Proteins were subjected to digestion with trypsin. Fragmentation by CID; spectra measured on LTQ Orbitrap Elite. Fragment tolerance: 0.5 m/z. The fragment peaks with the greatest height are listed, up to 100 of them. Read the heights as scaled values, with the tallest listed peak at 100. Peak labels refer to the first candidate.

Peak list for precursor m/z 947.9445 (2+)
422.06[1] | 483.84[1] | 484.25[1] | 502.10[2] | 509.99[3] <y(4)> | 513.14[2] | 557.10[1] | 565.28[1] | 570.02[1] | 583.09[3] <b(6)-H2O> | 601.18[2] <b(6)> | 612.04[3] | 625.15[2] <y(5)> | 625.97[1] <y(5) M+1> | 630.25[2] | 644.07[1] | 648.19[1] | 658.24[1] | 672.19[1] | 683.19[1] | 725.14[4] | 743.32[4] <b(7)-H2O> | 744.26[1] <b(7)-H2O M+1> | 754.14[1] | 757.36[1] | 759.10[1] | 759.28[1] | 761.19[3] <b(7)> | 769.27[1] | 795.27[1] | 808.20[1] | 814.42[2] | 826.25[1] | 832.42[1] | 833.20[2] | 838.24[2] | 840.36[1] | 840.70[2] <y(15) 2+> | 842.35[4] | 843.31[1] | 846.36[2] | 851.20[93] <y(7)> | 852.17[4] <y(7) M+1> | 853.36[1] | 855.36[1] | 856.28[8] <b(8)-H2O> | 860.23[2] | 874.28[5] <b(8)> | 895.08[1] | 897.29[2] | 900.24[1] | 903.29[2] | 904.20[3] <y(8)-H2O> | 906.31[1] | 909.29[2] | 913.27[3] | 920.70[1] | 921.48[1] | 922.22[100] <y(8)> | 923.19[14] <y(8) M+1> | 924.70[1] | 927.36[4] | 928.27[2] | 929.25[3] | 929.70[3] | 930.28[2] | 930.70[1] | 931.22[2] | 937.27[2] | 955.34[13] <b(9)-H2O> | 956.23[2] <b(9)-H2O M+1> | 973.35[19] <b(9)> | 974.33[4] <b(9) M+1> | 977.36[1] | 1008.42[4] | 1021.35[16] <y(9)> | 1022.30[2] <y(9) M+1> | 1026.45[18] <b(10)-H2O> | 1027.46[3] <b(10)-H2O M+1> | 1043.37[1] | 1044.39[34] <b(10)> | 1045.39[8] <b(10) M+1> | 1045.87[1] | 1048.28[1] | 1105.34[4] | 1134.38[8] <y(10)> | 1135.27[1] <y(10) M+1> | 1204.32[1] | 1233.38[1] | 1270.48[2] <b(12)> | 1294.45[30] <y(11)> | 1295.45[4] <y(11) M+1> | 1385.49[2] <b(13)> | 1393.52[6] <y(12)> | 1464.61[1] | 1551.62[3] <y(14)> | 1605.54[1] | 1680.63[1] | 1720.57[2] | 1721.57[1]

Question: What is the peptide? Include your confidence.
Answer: LTESAVC[Carbamidomethyl]LVAPEDGYDR [99%]

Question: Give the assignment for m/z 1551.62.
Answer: What appears at m/z 1551.62 is y(14), namely the last 14 residues (SAVCLVAPEDGYDR), charge 1+.

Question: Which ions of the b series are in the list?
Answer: b6, b7, b8, b9, b10, b12 and b13.

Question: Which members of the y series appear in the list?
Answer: y4, y5, y7, y8, y9, y10, y11, y12, y14 and y15.